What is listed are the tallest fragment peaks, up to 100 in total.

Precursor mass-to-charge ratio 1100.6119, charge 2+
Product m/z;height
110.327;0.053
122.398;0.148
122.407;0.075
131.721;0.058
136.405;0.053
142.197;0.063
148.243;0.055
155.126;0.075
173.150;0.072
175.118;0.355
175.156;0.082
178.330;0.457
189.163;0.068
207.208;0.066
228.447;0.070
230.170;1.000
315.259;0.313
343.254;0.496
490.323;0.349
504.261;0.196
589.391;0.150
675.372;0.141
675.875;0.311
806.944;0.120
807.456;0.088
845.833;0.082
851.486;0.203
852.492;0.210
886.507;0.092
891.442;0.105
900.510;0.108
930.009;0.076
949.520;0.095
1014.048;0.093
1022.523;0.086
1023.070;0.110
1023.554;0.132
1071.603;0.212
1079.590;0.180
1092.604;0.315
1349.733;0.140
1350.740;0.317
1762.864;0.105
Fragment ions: 175.118 [y_1 +R], 1349.733 [y_9], 675.372 [y_9++], 343.254 [b_1 +(+229.16)-L], 490.323 [b_2 +F], 589.391 [b_3 +V], 851.486 [b_5 +FD], 315.259 [a_1], 230.170 [intact tag], 852.492 [b_5 isotope]
Candidates, best first:
* (+229.16)-LFVFDK(+229.16)TSQSWVER [fairly high]
Calculated mass: 2199.2094 Da | Share of listed intensity explained: 44% | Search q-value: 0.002 | Organism: Homo sapiens | Measured neutral mass: 2199.209 Da

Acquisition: Organism: Homo sapiens. Conditions of this sample: material: cultured cells. Enzyme: trypsin. Acquisition details: instrument Orbitrap Fusion Lumos, fragmentation HCD.